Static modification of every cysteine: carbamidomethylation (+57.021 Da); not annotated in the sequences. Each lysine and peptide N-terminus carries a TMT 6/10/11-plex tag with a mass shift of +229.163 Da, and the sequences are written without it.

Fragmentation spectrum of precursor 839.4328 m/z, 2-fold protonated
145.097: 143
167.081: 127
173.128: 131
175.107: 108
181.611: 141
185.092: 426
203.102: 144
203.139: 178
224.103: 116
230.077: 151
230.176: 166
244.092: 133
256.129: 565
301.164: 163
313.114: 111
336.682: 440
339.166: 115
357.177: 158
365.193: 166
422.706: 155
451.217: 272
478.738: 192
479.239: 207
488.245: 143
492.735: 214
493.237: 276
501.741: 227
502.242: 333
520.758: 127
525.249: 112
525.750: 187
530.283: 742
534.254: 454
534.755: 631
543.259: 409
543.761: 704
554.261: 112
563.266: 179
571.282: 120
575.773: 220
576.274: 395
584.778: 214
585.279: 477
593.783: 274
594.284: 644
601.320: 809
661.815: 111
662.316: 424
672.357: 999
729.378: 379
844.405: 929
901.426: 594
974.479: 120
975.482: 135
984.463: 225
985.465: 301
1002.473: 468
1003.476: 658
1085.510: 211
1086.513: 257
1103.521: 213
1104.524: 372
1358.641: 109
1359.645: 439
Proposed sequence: ANDAAGDGTTTATVLA (near certain, 99%)
Modifications: only the fixed ones; Mass error: +5.4 ppm; Intensity explained: 36%; Bond coverage: 9 of 15; Protein: Chaperonin GroEL (groEL, P0A6F7); Position in protein: 81-96; Species: Escherichia coli; Peptide ends: one end was not made by the enzyme; Residues the ladder does not order: A1-D3, T11-V14, L15-A16
Peak annotations: b5 at 672.36 | b7 at 844.41 | b4 at 601.32 | b3 at 530.28 | b8 at 901.43 | b9 at 1002.47 | b13-NH3 at 1359.65 | b6 at 729.38 | b10-H2O M+1 at 1086.51 | b9-H2O at 984.46 | b10 at 1103.52 | b10-H2O at 1085.51 | y2 at 203.14 | int GDG at 230.08 | a9 M+1 at 975.48 | int AGD at 244.09 | a9 at 974.48 | b13-H2O at 1358.64

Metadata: The sample comes from Escherichia coli. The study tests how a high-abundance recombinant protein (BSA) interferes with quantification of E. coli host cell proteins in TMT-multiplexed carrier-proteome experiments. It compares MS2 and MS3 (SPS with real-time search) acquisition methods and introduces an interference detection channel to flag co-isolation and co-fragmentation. Sample details: strain: DH5-alpha; material: cell lysate digest; medium: LB broth. Protein cleavage by trypsin. Acquisition: HCD on Orbitrap Fusion.